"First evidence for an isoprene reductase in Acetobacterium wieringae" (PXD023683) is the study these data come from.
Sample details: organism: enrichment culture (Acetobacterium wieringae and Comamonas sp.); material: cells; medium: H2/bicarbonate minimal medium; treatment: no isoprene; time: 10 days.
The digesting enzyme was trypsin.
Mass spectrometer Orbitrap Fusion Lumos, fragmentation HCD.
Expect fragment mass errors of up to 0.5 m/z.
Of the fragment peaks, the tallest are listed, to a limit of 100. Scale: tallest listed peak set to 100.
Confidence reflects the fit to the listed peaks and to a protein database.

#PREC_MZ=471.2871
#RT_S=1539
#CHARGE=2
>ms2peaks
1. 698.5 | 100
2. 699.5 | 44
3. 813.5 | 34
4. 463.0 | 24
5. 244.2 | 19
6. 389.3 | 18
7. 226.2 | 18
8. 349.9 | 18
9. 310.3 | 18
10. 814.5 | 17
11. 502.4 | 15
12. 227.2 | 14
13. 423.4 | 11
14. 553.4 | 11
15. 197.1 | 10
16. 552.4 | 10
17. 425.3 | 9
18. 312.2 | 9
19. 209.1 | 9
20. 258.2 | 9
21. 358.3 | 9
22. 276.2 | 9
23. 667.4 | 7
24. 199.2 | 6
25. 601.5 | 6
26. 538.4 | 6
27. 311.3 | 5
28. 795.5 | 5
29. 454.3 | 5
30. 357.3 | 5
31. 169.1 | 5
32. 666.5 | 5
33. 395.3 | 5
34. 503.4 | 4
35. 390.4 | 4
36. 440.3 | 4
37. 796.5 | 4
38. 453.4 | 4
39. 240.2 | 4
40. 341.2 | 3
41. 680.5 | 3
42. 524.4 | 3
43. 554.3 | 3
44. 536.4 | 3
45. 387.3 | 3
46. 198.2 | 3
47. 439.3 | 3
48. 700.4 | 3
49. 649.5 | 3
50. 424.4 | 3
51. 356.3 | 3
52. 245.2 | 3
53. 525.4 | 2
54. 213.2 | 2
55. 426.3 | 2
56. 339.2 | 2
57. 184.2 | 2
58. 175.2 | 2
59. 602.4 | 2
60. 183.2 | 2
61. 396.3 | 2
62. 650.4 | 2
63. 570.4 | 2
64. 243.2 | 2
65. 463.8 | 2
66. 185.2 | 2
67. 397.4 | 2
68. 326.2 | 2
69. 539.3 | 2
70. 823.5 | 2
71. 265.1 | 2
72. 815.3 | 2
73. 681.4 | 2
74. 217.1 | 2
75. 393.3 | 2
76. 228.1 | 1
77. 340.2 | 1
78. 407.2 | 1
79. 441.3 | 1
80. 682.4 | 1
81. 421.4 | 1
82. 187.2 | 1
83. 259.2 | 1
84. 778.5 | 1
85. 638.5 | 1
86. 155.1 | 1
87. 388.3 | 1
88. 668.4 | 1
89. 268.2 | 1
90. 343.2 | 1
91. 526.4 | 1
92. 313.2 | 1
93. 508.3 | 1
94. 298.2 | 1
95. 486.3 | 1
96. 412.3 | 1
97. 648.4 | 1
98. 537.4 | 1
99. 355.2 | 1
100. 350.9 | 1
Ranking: {"KDPVILEK": "confident, 99%"}
Calculated mass: 940.5593 Da | Precursor error: +0.3 ppm | Matched intensity: 59% | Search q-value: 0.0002 | Order not shown by the fragments: E7-K8
What each peak is: 226.2: b2-H2O, 244.2: b2, 258.2: y2-H2O, 276.2: y2, 341.2: b3, 349.9: y6++, 389.3: y3, 390.4: y3 13C, 423.4: b4-NH3, 424.4: b4-NH3 13C, 440.3: b4, 441.3: b4 13C, 502.4: y4, 503.4: y4 13C, 536.4: b5-NH3, 537.4: b5-NH3 13C, 553.4: b5, 554.3: b5 13C, 601.5: y5, 602.4: y5 13C, 649.5: b6-NH3, 666.5: b6, 680.5: y6-H2O, 681.4: y6-H2O 13C, 698.5: y6, 699.5: y6 13C, 813.5: y7, 814.5: y7 13C